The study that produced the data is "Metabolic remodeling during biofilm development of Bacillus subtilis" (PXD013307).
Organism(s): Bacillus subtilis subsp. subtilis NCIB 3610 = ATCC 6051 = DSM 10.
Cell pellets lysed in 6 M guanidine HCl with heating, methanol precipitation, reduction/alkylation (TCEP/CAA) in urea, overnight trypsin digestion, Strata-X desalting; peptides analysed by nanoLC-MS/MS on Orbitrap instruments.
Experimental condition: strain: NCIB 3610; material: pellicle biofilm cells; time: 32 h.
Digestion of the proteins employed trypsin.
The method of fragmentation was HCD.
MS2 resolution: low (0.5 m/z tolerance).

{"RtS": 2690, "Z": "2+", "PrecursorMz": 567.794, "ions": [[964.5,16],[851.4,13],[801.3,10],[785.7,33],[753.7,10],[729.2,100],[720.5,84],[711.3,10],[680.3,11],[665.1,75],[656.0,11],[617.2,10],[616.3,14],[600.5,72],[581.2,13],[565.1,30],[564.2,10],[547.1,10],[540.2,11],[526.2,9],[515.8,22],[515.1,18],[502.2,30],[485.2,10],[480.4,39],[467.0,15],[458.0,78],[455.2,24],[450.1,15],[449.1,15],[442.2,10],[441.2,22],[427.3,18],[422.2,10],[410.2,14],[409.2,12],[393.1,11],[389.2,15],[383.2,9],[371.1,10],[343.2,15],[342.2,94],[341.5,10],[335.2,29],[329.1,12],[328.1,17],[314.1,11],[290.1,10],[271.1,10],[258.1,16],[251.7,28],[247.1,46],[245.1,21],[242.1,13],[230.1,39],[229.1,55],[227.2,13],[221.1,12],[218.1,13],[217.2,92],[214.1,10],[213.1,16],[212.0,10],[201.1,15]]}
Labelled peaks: {"247.1": "y2 +NN", "410.2": "y3 +Y", "467.0": "y4 +G", "581.2": "y5 +N", "680.3": "y6 +V", "229.1": "b2 +LD", "342.2": "b3 +L", "455.2": "b4 +I", "393.1": "y3-NH3", "449.1": "y4-H2O", "201.1": "a2", "314.1": "a3", "427.3": "a4"}
Top candidate: LDLIVNGYNN
Probability: 99%
Runners-up: none
Chemical formula: C50H79N13O17
Theoretical neutral mass: 1133.5717 Da
Cleavages seen: 7 of 9
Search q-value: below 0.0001
Protein: Putative carbonic anhydrase YtiB (ytiB, O34872)
Protein positions: 178-187
Observed mass: 1133.573 Da